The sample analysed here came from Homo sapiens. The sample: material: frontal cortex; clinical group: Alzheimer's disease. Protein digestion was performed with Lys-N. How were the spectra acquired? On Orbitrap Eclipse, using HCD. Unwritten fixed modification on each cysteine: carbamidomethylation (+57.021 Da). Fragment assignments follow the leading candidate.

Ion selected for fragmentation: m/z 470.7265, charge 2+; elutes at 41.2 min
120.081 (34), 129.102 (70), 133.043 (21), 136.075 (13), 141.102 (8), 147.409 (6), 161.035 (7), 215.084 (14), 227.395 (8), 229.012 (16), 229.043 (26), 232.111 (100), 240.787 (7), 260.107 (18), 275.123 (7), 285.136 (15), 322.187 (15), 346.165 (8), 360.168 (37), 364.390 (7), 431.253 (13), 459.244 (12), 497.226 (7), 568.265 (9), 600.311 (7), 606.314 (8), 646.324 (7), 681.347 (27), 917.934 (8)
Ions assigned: 360.17: y3, 497.23: y4, 568.27: y5, 681.35: y6, 260.11: b2, 133.04: a1, 232.11: a2, 275.12: int(HH), 285.14: int(HF), 322.19: int(LAH), 346.17: int(AHH), 459.24: int(LAHH), 120.08: imm(F)
Putative peptide: CVLAHHFG
P(correct): 99%
Modified residues: only the fixed ones
Calculated monoisotopic mass: 939.4385 Da
Error: -0.1 ppm
Cleavages seen: 4 of 7
Protein's organism: Homo sapiens
Order taken from the database: C1-V2, H6-G8